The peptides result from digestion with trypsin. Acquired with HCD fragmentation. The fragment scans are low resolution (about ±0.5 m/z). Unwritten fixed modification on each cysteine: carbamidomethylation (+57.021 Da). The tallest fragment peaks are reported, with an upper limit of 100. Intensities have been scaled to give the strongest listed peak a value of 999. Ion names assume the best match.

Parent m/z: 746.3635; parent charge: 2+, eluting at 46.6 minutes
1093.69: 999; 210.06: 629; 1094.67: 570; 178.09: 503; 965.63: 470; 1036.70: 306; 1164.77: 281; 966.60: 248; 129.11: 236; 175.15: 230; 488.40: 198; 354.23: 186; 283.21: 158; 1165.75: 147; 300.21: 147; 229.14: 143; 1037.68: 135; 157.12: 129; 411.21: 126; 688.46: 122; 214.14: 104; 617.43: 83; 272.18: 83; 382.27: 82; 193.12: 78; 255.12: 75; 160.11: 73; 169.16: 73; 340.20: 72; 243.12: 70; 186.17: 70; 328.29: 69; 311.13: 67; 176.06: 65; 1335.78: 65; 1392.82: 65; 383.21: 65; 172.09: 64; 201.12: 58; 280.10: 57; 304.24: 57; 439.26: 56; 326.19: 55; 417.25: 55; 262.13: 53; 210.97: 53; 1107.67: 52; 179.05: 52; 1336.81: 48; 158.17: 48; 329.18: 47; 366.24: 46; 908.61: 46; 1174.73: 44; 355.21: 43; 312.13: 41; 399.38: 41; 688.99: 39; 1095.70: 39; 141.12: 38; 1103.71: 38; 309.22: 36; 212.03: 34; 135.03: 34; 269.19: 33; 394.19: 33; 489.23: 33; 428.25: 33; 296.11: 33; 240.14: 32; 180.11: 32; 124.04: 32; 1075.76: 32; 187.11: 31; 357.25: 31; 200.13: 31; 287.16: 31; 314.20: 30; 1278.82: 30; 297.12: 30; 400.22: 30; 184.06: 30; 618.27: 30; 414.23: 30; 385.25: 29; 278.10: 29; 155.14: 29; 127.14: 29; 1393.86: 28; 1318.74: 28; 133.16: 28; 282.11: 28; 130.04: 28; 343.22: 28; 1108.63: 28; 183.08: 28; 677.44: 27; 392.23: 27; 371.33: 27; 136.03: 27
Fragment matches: nothing assigned
Assignment: none found